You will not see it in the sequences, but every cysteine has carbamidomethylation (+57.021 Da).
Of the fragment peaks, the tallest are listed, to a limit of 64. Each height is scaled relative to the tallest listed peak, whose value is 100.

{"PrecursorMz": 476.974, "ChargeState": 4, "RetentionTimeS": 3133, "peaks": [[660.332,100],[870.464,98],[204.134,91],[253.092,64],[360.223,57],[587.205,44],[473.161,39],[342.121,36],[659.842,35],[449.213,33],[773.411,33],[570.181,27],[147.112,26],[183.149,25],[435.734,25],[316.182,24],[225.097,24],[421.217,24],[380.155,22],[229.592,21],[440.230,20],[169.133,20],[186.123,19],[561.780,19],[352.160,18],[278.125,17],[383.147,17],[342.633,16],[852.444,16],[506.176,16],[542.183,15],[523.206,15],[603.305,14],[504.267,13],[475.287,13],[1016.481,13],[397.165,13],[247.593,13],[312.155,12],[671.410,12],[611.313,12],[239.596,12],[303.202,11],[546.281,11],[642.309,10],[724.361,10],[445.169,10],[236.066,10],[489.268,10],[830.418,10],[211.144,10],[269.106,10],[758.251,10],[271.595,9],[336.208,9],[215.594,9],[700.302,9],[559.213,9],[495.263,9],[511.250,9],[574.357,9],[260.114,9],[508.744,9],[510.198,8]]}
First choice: GM[Oxidation]HMNPVDHPLGGGEGVGK
P(correct): 90%
Close rivals: GMHM[Oxidation]NPVDHPLGGGEGVGK, probability 5%
Positional isomers that this scan does not fully resolve.
Modified residues: oxidation on M2; Elemental formula: C79H125N25O26S2; Share of listed intensity explained: 77%; Protein: Large ribosomal subunit protein uL2 (rplB, Q6MJ17); Taxon: Bdellovibrio bacteriovorus; Measured neutral mass: 1903.867 Da
Ion assignments, assuming the first: 660.332 is y8+ | 870.464 is y10+ | 204.134 is y2+ | 253.092 is DH internal | 360.223 is y4+ | 587.205 is b5+ | 473.161 is b4+ | 342.121 is b3+ | 659.842 is y14++ | 449.213 is PVDH internal | 773.411 is y9+ | 570.181 is b5-NH3+ | 147.112 is y1+ | 183.149 is PL-CO internal | 435.734 is y10++ | 225.097 is DH-CO internal | 440.230 is y14+++ | 186.123 is y2-H2O+ | 561.780 is y12++ | 352.160 is VDH internal | 278.125 is b3-CH4SO+ | 383.147 is HMN internal | 342.633 is b6++ | 852.444 is y10-H2O+ | 523.206 is b5-CH4SO+ | 603.305 is y7+ | 504.267 is y11++ | 312.155 is PVD internal | 611.313 is y13++ | 303.202 is y3+ | 546.281 is y6+ | 642.309 is y8-H2O+ | 445.169 is a4+ | 489.268 is y5+ | 211.144 is PL internal | 269.106 is HM internal | 700.302 is b14-NH3++ | 559.213 is a5+ | 495.263 is y11-H2O++ | 511.250 is PLGGGE internal

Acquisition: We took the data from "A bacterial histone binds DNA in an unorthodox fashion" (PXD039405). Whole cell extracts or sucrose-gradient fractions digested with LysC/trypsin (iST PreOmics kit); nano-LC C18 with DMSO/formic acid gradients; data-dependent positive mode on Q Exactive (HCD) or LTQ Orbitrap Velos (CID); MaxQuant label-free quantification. Sample conditions: organism: Bdellovibrio bacteriovorus; material: cells; extract: whole cell extract; method: Q Exactive, HCD, 120 min gradient. The digest was prepared with trypsin. How were the ions fragmented? By HCD.